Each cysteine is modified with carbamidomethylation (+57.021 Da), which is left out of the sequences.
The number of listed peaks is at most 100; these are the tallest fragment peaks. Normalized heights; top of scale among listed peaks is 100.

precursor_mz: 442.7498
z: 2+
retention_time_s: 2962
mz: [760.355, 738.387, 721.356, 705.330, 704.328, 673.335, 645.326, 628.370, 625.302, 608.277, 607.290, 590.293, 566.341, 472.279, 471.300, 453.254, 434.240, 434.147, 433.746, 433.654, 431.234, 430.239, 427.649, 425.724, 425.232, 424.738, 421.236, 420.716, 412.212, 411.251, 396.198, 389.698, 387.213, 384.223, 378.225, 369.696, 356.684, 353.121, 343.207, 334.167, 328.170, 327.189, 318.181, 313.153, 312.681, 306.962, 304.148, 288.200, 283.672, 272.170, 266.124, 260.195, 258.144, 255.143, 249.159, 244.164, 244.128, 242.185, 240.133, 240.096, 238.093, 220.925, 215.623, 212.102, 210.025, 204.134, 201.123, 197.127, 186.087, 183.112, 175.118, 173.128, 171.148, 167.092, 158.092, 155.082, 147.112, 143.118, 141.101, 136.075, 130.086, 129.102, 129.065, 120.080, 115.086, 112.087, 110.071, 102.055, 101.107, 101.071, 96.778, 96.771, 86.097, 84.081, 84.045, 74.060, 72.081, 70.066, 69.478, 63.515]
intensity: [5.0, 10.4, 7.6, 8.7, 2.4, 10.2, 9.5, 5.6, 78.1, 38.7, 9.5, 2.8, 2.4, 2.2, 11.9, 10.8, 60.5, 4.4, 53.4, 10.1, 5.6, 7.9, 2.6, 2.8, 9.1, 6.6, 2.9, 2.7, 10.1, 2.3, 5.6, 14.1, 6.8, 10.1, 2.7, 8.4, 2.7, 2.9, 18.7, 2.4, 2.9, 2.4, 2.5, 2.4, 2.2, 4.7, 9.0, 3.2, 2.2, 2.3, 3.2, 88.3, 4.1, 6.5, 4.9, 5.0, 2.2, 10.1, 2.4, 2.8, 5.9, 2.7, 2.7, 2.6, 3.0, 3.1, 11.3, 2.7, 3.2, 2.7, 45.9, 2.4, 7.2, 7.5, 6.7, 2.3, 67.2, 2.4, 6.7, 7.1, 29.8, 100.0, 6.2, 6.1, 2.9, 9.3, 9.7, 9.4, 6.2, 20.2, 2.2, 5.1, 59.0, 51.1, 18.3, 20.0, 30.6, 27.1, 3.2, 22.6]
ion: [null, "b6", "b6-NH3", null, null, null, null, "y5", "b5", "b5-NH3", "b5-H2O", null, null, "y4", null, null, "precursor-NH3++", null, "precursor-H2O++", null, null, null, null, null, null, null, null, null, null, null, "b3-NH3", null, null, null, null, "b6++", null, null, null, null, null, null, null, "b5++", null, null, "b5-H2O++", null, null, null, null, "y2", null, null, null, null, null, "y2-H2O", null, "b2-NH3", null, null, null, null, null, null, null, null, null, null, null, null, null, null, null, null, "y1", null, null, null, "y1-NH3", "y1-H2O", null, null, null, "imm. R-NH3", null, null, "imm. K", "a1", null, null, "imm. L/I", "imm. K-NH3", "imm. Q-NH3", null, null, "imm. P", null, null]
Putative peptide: QQRPDLK - leaning, 80%
Observed mass: 883.485 Da

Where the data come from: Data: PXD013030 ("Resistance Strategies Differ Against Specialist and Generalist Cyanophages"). The sample: organism: Synechococcus; treatment: cyanophage infection. Proteolytic enzyme: trypsin. Which instrument and fragmentation? Q Exactive and HCD.